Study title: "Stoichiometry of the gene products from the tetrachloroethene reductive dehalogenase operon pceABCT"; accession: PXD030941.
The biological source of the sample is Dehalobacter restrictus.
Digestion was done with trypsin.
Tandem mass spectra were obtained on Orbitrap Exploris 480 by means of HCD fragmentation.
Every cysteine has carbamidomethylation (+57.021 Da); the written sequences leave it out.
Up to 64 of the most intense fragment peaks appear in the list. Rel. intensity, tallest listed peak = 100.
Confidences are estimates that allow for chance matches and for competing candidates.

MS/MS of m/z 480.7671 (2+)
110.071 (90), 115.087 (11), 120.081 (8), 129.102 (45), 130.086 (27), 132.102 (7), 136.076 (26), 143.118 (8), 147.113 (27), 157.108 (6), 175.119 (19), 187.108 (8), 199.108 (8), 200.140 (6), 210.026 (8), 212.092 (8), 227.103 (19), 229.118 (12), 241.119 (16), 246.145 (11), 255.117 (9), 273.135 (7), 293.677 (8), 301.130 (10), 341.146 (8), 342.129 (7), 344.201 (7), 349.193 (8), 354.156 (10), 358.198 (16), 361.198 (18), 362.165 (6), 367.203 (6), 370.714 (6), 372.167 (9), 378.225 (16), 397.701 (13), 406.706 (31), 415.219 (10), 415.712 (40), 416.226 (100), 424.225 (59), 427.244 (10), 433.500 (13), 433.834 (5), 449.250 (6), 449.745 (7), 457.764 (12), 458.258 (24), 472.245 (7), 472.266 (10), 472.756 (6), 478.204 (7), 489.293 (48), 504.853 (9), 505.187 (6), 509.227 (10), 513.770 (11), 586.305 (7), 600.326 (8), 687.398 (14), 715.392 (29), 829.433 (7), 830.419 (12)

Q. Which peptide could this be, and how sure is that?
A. RFGKPENI
ID confidence: 95%
Other candidates: none found

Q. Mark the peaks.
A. 132.102 is y1, 246.145 is y2, 472.245 is y4, 361.198 is b3, 489.293 is b4, 293.677 is b5²⁺, 715.392 is b6, 358.198 is b6²⁺, 829.433 is b7, 415.219 is b7²⁺, 229.118 is y2-NH3, 472.266 is b4-NH3, 349.193 is b6-H2O²⁺, 406.706 is b7-NH3²⁺, 687.398 is a6, 341.146 is int. PEN, 120.081 is imm(F)

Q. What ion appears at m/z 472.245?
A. m/z: 472.245 | Ion: y4 | Description: the last 4 residues (PENI), charge 1+

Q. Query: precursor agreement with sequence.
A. By calculation the m/z is 480.7667, which means an error of +0.8 ppm.

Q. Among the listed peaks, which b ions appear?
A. b3, b4, b5, b6 and b7.

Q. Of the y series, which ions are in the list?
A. y1, y2 and y4.